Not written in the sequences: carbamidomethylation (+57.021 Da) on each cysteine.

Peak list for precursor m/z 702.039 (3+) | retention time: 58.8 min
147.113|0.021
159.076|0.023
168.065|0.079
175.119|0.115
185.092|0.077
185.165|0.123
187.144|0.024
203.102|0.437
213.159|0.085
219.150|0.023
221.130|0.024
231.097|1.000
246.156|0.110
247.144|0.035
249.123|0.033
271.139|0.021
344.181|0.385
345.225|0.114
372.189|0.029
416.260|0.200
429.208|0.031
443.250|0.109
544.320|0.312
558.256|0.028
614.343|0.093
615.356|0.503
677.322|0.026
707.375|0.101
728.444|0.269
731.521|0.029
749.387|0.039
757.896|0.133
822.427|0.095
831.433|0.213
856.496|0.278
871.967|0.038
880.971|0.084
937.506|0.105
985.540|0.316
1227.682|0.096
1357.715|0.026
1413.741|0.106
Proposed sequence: TEIVFTGEK[GG]EQLAQAVAR - 0.99
Modified residues: a diglycine remnant of ubiquitin on K9
Theoretical neutral mass: 2103.0960 Da
Intensity explained: 95%
Bonds covered: 15 of 17
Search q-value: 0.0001
Organism: Mus musculus
Peak labels:
147.113|0.021 <?>
159.076|0.023 <TG internal>
168.065|0.079 <?>
175.119|0.115 <y1>
185.092|0.077 <?>
185.165|0.123 <IV-CO internal>
187.144|0.024 <?>
203.102|0.437 <a2>
213.159|0.085 <IV internal>
219.150|0.023 <VF-CO internal>
221.130|0.024 <FT-CO internal>
231.097|1.000 <b2>
246.156|0.110 <y2>
247.144|0.035 <VF internal>
249.123|0.033 <FT internal>
271.139|0.021 <AQA internal>
344.181|0.385 <b3>
345.225|0.114 <y3>
372.189|0.029 <EK[GG] internal>
416.260|0.200 <y4>
429.208|0.031 <GEK[GG] internal>
443.250|0.109 <b4>
544.320|0.312 <y5>
558.256|0.028 <?>
614.343|0.093 <y10 2+>
615.356|0.503 <y6>
677.322|0.026 <?>
707.375|0.101 <y12 2+>
728.444|0.269 <y7>
731.521|0.029 <?>
749.387|0.039 <y13-NH3 2+>
757.896|0.133 <y13 2+>
822.427|0.095 <y14-H2O 2+>
831.433|0.213 <y14 2+>
856.496|0.278 <y8>
871.967|0.038 <y15-H2O 2+>
880.971|0.084 <y15 2+>
937.506|0.105 <y16 2+>
985.540|0.316 <y9>
1227.682|0.096 <y10>
1357.715|0.026 <?>
1413.741|0.106 <y12>

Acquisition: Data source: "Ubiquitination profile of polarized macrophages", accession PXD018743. Material from Mus musculus was analysed. Sample conditions: material: macrophages; treatment: interleukin-4; extract: K-ε-GG ubiquitin remnant peptide enrichment. Peptides were produced with trypsin as the protease. Fragmentation was carried out by HCD, with Q Exactive as the instrument.